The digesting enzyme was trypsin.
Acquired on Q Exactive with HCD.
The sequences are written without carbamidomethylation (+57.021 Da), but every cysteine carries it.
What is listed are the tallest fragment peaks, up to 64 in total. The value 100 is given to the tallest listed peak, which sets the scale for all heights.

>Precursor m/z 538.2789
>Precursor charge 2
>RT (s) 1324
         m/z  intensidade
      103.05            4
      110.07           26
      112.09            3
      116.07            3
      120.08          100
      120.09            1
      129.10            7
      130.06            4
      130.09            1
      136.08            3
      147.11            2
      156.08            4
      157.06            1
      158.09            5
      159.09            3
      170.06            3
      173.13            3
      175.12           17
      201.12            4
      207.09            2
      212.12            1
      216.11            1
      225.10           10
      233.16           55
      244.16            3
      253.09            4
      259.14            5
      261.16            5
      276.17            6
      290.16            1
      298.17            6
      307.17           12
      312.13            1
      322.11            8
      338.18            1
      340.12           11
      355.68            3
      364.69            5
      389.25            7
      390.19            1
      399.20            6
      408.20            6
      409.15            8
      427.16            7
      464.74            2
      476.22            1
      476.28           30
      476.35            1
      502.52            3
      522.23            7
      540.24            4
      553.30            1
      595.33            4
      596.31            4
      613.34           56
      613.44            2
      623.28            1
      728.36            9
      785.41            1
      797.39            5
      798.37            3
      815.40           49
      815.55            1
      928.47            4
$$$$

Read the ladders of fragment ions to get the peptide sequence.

The uncharged mass of the precursor at m/z 538.2789 (2+) is 1074.543 Da.

Series: y; read from: C-terminus; start: water plus a proton (19.018):
y1 175.12: +156.10 = R
y2 276.17: +101.05 = T
y3 389.25: +113.08 = L/I
y4 476.28: +87.03 = S
y5 613.34: +137.06 = H
y6 728.36: +115.02 = D
y7 815.40: +87.04 = S
Taking the last y ion from MH+ leaves 260.15 = tentatively F + L/I, order unknown

The steps fix {260.15}SDHSLTR, where a mass stands for residues that they leave open. Any L could be I.

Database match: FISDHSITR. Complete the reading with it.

260.15 Da is FI, whose residues add up to 260.152.
Peptide mass: 1074.546 Da (calculated).

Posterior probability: 99%
Ions assigned:
mz,ion
110.07,imm. H
112.09,imm. R-NH3
120.08,imm. F
158.09,y1-NH3
173.13,internal-IS-CO
175.12,y1
201.12,internal-IS
207.09,internal-HS-H2O
225.10,internal-HS
233.16,a2
253.09,internal-DH
259.14,y2-NH3
261.16,b2
276.17,y2
298.17,y5-H2O²⁺
307.17,y5²⁺
322.11,internal-SDH-H2O
338.18,internal-HSI
340.12,internal-SDH
355.68,y6-H2O²⁺
364.69,y6²⁺
389.25,y3
399.20,y7-H2O²⁺
408.20,y7²⁺
427.16,internal-SDHS
464.74,y8²⁺
476.28,y4
595.33,y5-H2O
596.31,y5-NH3
613.34,y5
728.36,y6
797.39,y7-H2O
798.37,y7-NH3
815.40,y7